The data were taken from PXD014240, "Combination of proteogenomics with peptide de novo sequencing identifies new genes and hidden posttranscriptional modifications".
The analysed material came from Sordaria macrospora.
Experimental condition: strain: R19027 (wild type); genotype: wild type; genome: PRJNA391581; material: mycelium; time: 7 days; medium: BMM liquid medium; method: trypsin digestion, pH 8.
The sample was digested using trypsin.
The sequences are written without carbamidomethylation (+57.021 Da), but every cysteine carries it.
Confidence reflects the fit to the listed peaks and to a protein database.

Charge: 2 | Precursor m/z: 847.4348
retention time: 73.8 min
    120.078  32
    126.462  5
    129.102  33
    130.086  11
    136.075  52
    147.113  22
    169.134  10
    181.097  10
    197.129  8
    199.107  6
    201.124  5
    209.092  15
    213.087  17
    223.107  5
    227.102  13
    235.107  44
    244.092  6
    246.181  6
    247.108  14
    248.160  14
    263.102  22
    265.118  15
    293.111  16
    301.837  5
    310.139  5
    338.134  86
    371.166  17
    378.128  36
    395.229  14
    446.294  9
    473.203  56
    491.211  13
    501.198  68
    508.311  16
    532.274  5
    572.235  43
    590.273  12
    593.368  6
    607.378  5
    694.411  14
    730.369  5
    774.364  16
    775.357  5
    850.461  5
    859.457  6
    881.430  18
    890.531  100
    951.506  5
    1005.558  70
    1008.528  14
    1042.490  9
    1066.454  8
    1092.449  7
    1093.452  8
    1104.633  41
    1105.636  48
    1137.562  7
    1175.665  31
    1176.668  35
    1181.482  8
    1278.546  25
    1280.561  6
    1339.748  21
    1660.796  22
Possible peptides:
* EPEYAVDPVTFSIVK [99%]
Theoretical neutral mass: 1692.8611 Da | Precursor mass error: -3.5 ppm | Intensity explained: 66% | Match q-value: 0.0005 | Protein: Uncharacterized protein (SMACR_04368, A0A8S8ZEX7) | Organism: Sordaria macrospora
Peak annotations: immonium F = 120.08, y1-H2O = 129.10, y1-NH3 = 130.09, immonium Y = 136.08, y1 = 147.11, int. PV-CO = 169.13, int. PV = 197.13, a2 = 199.11, int. VT = 201.12, b2-H2O = 209.09, int. DP = 213.09, b2 = 227.10, int. YA = 235.11, y2 = 246.18, int. EY-CO = 265.12, int. EY = 293.11, b3-H2O = 338.13, y4 = 446.29, b4-H2O = 501.20, int. PVTFS = 532.27, b5-H2O = 572.24, y5 = 593.37, y6 = 694.41, y8 = 890.53, y9 = 1005.56, y10 = 1104.63, y10 M+1 = 1105.64, y11 = 1175.67, y11 M+1 = 1176.67